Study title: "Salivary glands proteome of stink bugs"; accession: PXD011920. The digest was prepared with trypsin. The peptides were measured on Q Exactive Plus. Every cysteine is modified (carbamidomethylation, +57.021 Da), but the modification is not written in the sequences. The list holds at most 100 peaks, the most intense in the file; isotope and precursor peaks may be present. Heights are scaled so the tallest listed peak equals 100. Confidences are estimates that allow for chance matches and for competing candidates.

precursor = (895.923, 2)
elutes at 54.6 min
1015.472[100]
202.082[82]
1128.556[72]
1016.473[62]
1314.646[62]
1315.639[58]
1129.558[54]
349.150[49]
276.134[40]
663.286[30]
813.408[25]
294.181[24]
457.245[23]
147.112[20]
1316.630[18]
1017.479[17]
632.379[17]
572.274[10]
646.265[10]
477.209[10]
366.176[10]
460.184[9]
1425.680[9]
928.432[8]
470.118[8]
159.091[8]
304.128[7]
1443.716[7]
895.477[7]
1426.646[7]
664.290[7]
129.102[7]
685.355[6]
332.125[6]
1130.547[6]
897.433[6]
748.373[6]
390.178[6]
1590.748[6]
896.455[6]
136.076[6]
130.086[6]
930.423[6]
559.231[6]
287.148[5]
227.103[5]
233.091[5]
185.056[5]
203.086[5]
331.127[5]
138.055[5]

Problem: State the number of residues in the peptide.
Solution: It contains 14 residues.

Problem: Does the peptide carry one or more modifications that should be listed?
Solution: Modifications to report: none.

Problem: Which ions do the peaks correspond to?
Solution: 1015.472 [y8], 202.082 [b2], 1128.556 [y9], 1016.473 [y8 M+1], 1314.646 [y10], 1315.639 [y10 M+1], 1129.558 [y9 M+1], 349.150 [b3], 276.134 [FQ internal], 663.286 [b5], 813.408 [y6], 294.181 [y2], 457.245 [y3], 147.112 [y1], 1017.479 [y8 M+2], 572.274 [y4], 646.265 [b5-NH3], 477.209 [b4], 460.184 [b4-NH3], 1425.680 [y11-NH3], 928.432 [y7], 159.091 [Imm-W], 664.290 [b5 M+1], 129.102 [y1-H2O], 685.355 [y5], 332.125 [b3-NH3], 390.178 [NFQ internal], 136.076 [Imm-Y], 130.086 [y1-NH3], 185.056 [b2-NH3], 203.086 [b2 M+1], 331.127 [SDQ internal]

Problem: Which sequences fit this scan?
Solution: SNFQWISDQLDYFK
Assignment confidence: high, 99%

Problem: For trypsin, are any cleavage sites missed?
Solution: There are none.

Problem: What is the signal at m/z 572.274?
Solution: The signal at m/z 572.274 corresponds to y4, namely the last 4 residues (DYFK), charge 1+.

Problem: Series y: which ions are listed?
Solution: y1, y2, y3, y4, y5, y6, y7, y8, y9 and y10.

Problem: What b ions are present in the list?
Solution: b2, b3, b4 and b5.